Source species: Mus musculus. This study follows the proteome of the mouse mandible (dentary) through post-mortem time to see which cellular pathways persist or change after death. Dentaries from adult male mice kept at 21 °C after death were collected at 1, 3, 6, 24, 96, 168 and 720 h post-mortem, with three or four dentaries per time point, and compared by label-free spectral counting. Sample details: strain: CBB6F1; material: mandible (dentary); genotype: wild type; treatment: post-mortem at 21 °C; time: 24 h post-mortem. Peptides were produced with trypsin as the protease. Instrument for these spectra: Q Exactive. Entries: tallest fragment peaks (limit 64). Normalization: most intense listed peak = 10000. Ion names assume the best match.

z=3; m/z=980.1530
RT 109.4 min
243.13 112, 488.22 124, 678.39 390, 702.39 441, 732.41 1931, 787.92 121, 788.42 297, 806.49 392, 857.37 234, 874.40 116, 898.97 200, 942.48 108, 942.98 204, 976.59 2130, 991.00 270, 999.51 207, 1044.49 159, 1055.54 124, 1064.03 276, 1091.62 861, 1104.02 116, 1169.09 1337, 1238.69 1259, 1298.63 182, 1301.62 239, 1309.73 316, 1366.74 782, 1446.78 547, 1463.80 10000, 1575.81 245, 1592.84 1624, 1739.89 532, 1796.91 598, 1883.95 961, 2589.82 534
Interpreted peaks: 243.13 b2; 488.22 b5; 678.39 y5; 732.41 y13++; 787.92 y14-H2O++; 788.42 y14-NH3++; 806.49 y6; 898.97 y16++; 942.48 y17++; 942.98 y17++ 13C; 976.59 y8; 991.00 y18-NH3++; 999.51 y18++; 1064.03 y19++; 1091.62 y9; 1169.09 y21++; 1238.69 y10; 1309.73 y11; 1366.74 y12; 1446.78 y13-NH3; 1463.80 y13; 1575.81 y14-NH3; 1592.84 y14; 1739.89 y15; 1796.91 y16; 1883.95 y17
Possible sequences:
- IEMGGNPLENSGFEPGAFDGLKLNYLR (confidence 0.99)
Modifications: none | Chemical formula: C131H200N34O41S | Monoisotopic mass: 2937.4331 Da | Precursor mass error: +1.4 ppm | Explained intensity: 92% | Bonds covered: 17 of 26 | Protein match: Biglycan (Bgn, P28653) | Residues: 189-215 | Neutral mass: 2937.437 Da | Termini: one end was not made by the enzyme | Residues whose order the peaks leave open: I1-E2, M3-G5, P7-L8, G20-L21, L23-R27